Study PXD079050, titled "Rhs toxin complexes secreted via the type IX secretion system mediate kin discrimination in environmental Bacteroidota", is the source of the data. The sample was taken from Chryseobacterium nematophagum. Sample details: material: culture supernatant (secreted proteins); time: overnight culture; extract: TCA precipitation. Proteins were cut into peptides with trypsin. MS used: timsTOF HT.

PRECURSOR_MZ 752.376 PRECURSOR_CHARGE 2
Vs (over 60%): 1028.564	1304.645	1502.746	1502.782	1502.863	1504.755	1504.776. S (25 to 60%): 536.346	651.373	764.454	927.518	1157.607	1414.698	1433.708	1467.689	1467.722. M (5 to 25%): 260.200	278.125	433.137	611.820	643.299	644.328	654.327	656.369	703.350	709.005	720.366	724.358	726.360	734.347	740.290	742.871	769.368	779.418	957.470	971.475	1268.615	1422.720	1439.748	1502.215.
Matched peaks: 260.200 = y2, 536.346 = y4, 651.373 = y5, 764.454 = y6, 927.518 = y7, 1028.564 = y8, 1157.607 = y9, 1304.645 = y10, 740.290 = b6, 1414.698 = y11-H2O
Matches:
1. AQM[Oxidation]ETYIDYILK (0.99)
Formula: C68H106N14O22S
Calculated mass: 1502.7327 Da
Cleavages seen: 8 of 11
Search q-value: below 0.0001
Observed mass: 1502.737 Da
Order not shown by the fragments: A1-Q2, Y9-I10, L11-K12